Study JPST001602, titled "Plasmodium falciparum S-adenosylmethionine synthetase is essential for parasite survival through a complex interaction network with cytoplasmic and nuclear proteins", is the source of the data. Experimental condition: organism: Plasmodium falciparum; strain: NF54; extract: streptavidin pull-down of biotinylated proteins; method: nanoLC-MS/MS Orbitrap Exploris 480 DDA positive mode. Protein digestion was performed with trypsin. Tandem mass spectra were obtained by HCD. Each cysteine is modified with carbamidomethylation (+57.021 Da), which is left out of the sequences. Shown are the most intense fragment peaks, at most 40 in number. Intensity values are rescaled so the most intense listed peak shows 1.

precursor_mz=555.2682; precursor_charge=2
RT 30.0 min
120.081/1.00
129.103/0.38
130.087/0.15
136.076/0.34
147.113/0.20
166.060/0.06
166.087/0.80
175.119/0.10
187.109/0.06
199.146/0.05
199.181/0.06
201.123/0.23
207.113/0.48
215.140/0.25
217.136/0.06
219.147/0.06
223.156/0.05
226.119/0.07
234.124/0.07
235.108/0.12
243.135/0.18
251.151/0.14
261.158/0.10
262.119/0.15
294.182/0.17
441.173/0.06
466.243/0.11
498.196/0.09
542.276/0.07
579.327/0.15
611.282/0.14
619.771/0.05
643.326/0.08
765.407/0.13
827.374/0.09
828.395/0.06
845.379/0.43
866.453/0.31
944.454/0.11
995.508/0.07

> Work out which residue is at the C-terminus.
Phenylalanine, F.

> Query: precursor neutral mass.
1108.522 Da, from (m/z − 1.00728) × 2.

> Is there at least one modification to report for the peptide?
None to report.

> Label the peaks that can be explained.
  166.087 y1 +F
  235.108 b2 +SF
  542.276 b5 +IGH
  643.326 b6 +T
  845.379 b8 +SD
  944.454 b9 +V
  827.374 b8-H2O
  207.113 a2
  261.158 int(FI)
  441.173 int(HTSD)
  120.081 imm. F

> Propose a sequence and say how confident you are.
SFIGHTSDVF
Probability: 99%

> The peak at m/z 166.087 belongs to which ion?
Ion: y1. m/z: 166.087. Corresponds to the last residue (F), charge 1+.

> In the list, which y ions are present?
y1.